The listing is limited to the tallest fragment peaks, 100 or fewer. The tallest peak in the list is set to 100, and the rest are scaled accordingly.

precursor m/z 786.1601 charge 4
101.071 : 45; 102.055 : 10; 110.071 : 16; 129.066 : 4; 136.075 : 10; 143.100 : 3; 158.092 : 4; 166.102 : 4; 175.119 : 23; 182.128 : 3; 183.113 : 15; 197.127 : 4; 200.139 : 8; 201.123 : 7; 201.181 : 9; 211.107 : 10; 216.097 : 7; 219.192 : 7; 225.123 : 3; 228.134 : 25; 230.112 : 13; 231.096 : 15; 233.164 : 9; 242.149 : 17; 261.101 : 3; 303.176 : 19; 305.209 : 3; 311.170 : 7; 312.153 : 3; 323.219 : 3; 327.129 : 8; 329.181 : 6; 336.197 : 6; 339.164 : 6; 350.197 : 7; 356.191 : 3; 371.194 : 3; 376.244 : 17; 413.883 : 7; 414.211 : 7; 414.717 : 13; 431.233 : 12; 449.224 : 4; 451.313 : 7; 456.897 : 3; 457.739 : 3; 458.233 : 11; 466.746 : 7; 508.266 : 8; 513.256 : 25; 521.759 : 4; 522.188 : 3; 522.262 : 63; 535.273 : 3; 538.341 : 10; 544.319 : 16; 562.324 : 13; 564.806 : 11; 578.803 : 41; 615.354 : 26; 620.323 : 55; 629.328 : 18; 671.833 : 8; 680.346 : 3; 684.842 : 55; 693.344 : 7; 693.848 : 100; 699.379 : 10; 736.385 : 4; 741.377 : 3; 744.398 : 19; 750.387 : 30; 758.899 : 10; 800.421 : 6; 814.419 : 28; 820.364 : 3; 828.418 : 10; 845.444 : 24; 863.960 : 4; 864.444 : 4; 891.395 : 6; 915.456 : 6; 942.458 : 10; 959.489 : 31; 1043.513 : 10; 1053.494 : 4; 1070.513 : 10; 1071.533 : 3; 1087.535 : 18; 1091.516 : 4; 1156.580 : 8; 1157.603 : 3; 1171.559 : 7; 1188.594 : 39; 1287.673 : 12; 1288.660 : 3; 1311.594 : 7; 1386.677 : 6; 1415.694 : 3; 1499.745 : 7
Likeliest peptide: [+304.2054]-AWHESQITEIQVQVTQNTEALQGAR
Confidence: high, 99%
Lower-ranked matches: n/a
Calculated monoisotopic mass: 3140.6157 Da; Explained intensity: 81%; Taxon: Ctenopharyngodon idella; Observed mass: 3140.611 Da; Residues the ladder does not order: G23-A24
Peak annotations:
175.119 y1 +R
303.176 y3 +GA
431.233 y4 +Q
544.319 y5 +L
615.354 y6 +A
744.398 y7 +E
845.444 y8 +T
959.489 y9 +N
1087.535 y10 +Q
1188.594 y11 +T
1287.673 y12 +V
1157.603 y21++
376.244 b1 +[+304.2054]-A
562.324 b2 +W
699.379 b3 +H
350.197 b3++
828.418 b4 +E
414.717 b4++
915.456 b5 +S
458.233 b5++
1043.513 b6 +Q
522.262 b6++
578.803 b7++ +I
629.328 b8++ +T
1386.677 b9 +E
693.848 b9++
750.387 b10++ +I
814.419 b11++ +Q
863.960 b12++ +V
158.092 y1-NH3
414.211 y4-NH3
942.458 y9-NH3
1070.513 y10-NH3
535.273 y10-H2O++
1171.559 y11-NH3
449.224 b5-H2O++
513.256 b6-H2O++
620.323 b8-H2O++
684.842 b9-H2O++
741.377 b10-H2O++
129.066 int GA
183.113 int VT-H2O
200.139 int QV-CO
201.123 int VT
216.097 int SQ
228.134 int QV
230.112 int TQ
231.096 int TE
242.149 int QI
311.170 int SQI-H2O
329.181 int SQI
356.191 int QVQ
371.194 int EIQ
101.071 imm Q
102.055 imm E
110.071 imm H
305.209 tag ion

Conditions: The protein sample was treated with trypsin for digestion. Acquired on Q Exactive.